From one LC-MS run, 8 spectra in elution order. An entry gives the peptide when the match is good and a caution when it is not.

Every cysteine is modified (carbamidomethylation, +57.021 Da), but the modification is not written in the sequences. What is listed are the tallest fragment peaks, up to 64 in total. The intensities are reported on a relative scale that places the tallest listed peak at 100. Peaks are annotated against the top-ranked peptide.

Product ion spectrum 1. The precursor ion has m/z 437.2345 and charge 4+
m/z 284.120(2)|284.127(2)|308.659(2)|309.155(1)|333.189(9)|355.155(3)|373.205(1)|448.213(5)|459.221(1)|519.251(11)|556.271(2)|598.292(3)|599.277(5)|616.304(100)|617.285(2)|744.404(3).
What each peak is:
| m/z | ion |
|---|---|
| 333.19 | y(3) |
| 616.30 | b(5) |
| 598.29 | b(5)-H2O |
| 599.28 | b(5)-NH3 |
Hits:
- SQIWTRLDGGSVLASR: possible

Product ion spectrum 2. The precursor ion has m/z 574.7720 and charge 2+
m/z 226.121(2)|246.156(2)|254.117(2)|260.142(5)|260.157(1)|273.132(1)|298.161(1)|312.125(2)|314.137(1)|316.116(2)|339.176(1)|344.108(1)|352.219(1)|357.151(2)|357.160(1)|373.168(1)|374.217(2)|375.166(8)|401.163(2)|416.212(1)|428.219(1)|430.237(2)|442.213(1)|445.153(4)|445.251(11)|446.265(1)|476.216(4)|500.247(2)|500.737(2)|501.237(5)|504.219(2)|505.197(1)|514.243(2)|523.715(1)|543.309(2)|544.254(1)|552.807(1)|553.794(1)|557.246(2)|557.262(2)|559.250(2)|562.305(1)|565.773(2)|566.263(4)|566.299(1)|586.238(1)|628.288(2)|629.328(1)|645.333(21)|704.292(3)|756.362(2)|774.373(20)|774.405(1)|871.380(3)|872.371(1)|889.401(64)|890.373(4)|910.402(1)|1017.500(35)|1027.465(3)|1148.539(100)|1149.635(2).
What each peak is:
| m/z | ion |
|---|---|
| 246.16 | y(2) |
| 374.22 | y(3) |
| 445.25 | y(4) |
| 645.33 | y(6) |
| 774.37 | y(7) |
| 889.40 | y(8) |
| 1017.50 | y(9) |
| 260.14 | b(2) |
| 375.17 | b(3) |
| 704.29 | b(6) |
| 756.36 | y(7)-H2O |
| 872.37 | y(8)-NH3 |
| 500.25 | y(9)-H2O 2+ |
| 500.74 | y(9)-NH3 2+ |
| 357.16 | b(3)-H2O |
| 566.26 | p-NH3 2+ |
| 1148.54 | p |
| 316.12 | internal DEA |
| 445.15 | internal DEAE |
Hits:
- MKDEAEAQAR: confident
Mass error: +0.2 ppm | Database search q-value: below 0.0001 | Protein's organism: Caulobacter vibrioides

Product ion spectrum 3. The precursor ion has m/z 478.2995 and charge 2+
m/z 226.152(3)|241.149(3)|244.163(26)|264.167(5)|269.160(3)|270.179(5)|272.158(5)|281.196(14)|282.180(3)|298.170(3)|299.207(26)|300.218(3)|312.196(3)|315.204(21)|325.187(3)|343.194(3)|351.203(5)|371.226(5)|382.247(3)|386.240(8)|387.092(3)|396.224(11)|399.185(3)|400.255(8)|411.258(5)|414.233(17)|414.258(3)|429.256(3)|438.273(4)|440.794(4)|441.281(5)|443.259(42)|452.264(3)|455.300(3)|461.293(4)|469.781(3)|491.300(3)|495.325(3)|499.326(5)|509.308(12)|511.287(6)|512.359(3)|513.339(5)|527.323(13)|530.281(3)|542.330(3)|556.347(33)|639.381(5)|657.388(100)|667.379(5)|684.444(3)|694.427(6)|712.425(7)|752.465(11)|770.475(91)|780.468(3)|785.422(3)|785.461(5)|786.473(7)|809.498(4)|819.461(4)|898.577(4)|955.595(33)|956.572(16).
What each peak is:
| m/z | ion |
|---|---|
| 244.16 | y(2) |
| 315.20 | y(3) |
| 386.24 | y(4) |
| 443.26 | y(5) |
| 556.35 | y(6) |
| 657.39 | y(7) |
| 770.48 | y(8) |
| 898.58 | y(9) |
| 299.21 | b(3) |
| 400.26 | b(4) |
| 513.34 | b(5) |
| 712.43 | b(8) |
| 809.50 | b(9) |
| 639.38 | y(7)-H2O |
| 752.47 | y(8)-H2O |
| 441.28 | y(9)-NH3 2+ |
| 281.20 | b(3)-H2O |
| 282.18 | b(3)-NH3 |
| 382.25 | b(4)-H2O |
| 495.33 | b(5)-H2O |
| 312.20 | b(7)-H2O 2+ |
| 694.43 | b(8)-H2O |
| 684.44 | a(8) |
| 469.78 | p-NH3 2+ |
| 955.60 | p |
| 272.16 | internal TLG |
| 343.19 | internal TLGA |
Hits:
- GKLTLGAAPK: confident
Mass error: -1.8 ppm | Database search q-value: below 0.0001 | Protein's organism: Caulobacter vibrioides

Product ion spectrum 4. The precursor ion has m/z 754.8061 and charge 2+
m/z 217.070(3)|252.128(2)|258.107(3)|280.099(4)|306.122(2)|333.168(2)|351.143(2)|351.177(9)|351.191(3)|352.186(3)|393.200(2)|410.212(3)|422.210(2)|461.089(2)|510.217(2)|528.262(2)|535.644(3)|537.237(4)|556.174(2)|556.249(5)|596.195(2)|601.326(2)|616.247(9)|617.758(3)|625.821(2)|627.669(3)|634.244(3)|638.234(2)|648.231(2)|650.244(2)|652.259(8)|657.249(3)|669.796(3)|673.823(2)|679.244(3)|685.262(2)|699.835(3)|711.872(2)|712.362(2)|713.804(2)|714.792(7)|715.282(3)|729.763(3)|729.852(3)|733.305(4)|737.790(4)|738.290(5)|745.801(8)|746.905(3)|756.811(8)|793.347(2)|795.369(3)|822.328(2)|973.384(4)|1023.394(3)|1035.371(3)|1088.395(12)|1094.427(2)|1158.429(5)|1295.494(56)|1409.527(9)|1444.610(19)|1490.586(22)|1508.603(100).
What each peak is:
| m/z | ion |
|---|---|
| 556.25 | y(4) |
| 1158.43 | y(10) |
| 1295.49 | y(11) |
| 1409.53 | y(12) |
| 351.18 | b(3) |
| 422.21 | b(4) |
| 537.24 | b(5) |
| 652.26 | b(6) |
| 1023.39 | y(9)-CH4SO |
| 1094.43 | y(10)-CH4SO |
| 333.17 | b(3)-H2O |
| 634.24 | b(6)-H2O |
| 745.80 | p-H2O 2+ |
| 1508.60 | p |
Hits:
- VNHADDADDM(ox)FSR: confident
Mass error: -1.4 ppm | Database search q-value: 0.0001 | Protein's organism: Caulobacter vibrioides

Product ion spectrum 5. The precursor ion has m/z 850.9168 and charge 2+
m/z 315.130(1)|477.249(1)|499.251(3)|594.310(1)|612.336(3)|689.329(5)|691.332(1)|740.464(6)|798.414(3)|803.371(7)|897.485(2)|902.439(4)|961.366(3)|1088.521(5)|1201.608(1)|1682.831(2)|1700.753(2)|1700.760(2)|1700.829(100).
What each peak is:
| m/z | ion |
|---|---|
| 740.46 | y(6) |
| 961.37 | b(9) |
| 477.25 | y(8)-NH3 2+ |
| 1700.83 | p |
Hits:
- AREEGMGDDPLEILR: possible
Apparently also in the isolation window: LAGEQLWVNPDCGLK/2 at m/z 850.42, with b(5) 499.25, b(6) 612.34, y(6) 689.33, b(7) 798.41, y(7) 803.37, b(8) 897.49, y(8) 902.44, y(9) 1088.52, y(10) 1201.61

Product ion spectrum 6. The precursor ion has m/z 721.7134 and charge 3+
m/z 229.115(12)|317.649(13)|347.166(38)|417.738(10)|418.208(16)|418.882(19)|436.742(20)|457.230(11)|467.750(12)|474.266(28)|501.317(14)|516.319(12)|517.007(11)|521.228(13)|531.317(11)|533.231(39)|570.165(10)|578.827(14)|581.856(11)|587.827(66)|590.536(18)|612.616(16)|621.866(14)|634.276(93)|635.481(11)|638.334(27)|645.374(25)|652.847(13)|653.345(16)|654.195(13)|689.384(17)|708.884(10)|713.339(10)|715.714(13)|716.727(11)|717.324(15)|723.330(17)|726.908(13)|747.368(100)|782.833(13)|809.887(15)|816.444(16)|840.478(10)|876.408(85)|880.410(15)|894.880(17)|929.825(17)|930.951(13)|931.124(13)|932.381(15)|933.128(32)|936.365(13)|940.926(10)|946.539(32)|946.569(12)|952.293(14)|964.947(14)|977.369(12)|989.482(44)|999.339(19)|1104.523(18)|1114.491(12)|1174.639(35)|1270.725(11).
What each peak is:
| m/z | ion |
|---|---|
| 347.17 | y(3) |
| 418.21 | y(4) |
| 533.23 | y(5) |
| 634.28 | y(6) |
| 317.65 | y(6) 2+ |
| 747.37 | y(7) |
| 876.41 | y(8) |
| 989.48 | y(9) |
| 1104.52 | y(10) |
| 946.54 | b(9) |
| 1174.64 | b(11) |
| 587.83 | b(11) 2+ |
| 708.88 | b(13) 2+ |
| 578.83 | b(11)-H2O 2+ |
| 715.71 | p-H2O 3+ |
Hits:
- IASDHLPLVIDLEITDAGDR: probable
Mass error: -1.6 ppm | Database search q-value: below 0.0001 | Protein's organism: Caulobacter vibrioides

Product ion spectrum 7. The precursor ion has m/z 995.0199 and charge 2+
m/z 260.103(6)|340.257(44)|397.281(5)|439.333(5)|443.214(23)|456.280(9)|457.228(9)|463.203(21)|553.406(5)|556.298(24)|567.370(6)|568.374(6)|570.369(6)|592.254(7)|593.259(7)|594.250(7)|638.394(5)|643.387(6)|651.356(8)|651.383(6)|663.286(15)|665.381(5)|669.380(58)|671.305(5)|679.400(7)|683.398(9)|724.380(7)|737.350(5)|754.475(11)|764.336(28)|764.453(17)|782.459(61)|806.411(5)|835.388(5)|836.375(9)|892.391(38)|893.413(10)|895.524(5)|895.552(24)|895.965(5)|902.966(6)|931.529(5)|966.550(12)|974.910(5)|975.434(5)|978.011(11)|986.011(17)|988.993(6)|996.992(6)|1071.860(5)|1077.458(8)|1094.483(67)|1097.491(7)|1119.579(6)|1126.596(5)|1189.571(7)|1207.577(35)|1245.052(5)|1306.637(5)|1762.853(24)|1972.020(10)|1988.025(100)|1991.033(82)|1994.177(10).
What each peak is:
| m/z | ion |
|---|---|
| 463.20 | y(4) |
| 592.25 | y(5) |
| 663.29 | y(6) |
| 764.34 | y(7) |
| 835.39 | y(8) |
| 892.39 | y(9) |
| 1094.48 | y(11) |
| 1207.58 | y(12) |
| 1306.64 | y(13) |
| 1762.85 | y(17) |
| 340.26 | b(3) |
| 568.37 | b(5) |
| 683.40 | b(6) |
| 782.46 | b(7) |
| 895.55 | b(8) |
| 975.43 | y(10)-H2O |
| 1077.46 | y(11)-NH3 |
| 1189.57 | y(12)-H2O |
| 665.38 | b(6)-H2O |
| 764.45 | b(7)-H2O |
| 986.01 | p-H2O 2+ |
| 443.21 | internal IDDV |
| 457.23 | internal LIDD |
Hits:
- ILLIDDVLTTGATAEGCAR: confident
Mass error: +0.2 ppm | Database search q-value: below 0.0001 | Protein's organism: Caulobacter vibrioides

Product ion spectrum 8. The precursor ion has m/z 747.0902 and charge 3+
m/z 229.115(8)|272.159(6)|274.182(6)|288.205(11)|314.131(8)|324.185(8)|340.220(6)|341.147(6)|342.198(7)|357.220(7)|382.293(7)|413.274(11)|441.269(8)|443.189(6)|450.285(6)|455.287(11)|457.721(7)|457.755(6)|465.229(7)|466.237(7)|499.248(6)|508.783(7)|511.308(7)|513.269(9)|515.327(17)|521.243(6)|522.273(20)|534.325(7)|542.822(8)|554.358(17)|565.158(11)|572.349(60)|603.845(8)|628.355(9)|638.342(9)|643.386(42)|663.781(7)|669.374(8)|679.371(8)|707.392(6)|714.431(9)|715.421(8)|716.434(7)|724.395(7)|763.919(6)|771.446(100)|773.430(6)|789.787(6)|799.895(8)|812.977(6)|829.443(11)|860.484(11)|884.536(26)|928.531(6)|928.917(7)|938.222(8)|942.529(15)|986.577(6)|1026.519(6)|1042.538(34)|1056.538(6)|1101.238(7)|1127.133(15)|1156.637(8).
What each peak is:
| m/z | ion |
|---|---|
| 274.18 | y(2) |
| 515.33 | y(5) |
| 572.35 | y(6) |
| 643.39 | y(7) |
| 714.43 | y(8) |
| 771.45 | y(9) |
| 884.54 | y(10) |
| 542.82 | y(12) 2+ |
| 465.23 | b(8) 2+ |
| 1042.54 | b(9) |
| 669.37 | b(12)-H2O 2+ |
| 272.16 | internal TLG |
| 341.15 | internal PDQ |
Hits:
- LMSRPDQTIIVTLGAAGAAVVR: probable
Mass error: -1.4 ppm | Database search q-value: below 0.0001 | Protein's organism: Caulobacter vibrioides

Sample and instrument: Sample source (organism): Caulobacter vibrioides NA1000. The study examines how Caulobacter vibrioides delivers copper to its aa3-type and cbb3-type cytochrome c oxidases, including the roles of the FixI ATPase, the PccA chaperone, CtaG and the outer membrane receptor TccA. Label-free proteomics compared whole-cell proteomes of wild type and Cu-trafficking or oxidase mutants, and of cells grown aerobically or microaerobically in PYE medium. Experimental condition: strain: NA1000; material: whole cells. Enzyme: trypsin. Acquired on timsTOF Pro.